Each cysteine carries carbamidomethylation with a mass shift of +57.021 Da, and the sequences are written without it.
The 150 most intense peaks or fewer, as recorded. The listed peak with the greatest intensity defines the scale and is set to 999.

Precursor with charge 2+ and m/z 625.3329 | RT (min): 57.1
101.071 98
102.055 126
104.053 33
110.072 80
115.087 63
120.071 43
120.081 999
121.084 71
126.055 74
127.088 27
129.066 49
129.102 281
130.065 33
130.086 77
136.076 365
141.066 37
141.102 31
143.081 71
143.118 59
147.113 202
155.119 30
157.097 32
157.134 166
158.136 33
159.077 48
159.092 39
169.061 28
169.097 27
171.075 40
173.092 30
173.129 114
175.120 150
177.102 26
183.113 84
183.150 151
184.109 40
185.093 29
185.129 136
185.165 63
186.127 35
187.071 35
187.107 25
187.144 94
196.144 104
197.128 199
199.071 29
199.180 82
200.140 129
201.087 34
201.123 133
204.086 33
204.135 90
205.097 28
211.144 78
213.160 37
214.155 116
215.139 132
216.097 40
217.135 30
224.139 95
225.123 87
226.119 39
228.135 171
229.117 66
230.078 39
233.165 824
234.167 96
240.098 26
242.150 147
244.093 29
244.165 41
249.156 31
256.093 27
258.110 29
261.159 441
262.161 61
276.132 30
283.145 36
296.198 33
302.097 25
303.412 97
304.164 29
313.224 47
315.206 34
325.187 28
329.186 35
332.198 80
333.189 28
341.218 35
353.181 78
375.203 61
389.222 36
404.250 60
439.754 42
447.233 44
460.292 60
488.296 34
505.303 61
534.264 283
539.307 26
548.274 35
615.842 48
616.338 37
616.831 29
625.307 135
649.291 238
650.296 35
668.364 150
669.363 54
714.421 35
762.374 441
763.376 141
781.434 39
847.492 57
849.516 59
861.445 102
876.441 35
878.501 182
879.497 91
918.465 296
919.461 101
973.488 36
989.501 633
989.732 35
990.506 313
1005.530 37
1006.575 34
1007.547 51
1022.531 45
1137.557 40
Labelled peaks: 175.12 y(1) +R, 333.19 y(3) +AS, 447.23 y(4) +N, 534.26 y(5) +S, 649.29 y(6) +D, 762.37 y(7) +L, 861.45 y(8) +V, 918.47 y(9) +G, 989.50 y(10) +A, 261.16 b(2) +FL, 332.20 b(3) +A, 389.22 b(4) +G, 233.17 a(2), 101.07 int(AG-CO), 129.07 int(AG), 129.10 int(GV-CO), 141.07 int(AS-H2O), 157.10 int(GV), 157.13 int(LA-CO), 159.08 int(AS), 185.13 int(LA), 185.17 int(VL-CO), 201.12 int(LD-CO), 213.16 int(VL), 228.14 int(AGV), 229.12 int(LD), 242.15 int(LAG), 341.22 int(LAGV), 120.08 imm F, 121.08 imm F+i, 158.14 int(LA-CO)+i, 234.17 a(2)+i, 262.16 b(2)+i, 650.30 y(6)+i, 763.38 y(7)+i, 919.46 y(9)+i, 990.51 y(10)+i
Top candidate: FLAGVLDSNASR
Conf.: 0.99
PTMs: none
Molecular formula: C54H88N16O18
Precursor mass error: +4.0 ppm
Observed mass: 1248.651 Da

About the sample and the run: Digestion: trypsin. Precursors were fragmented using HCD.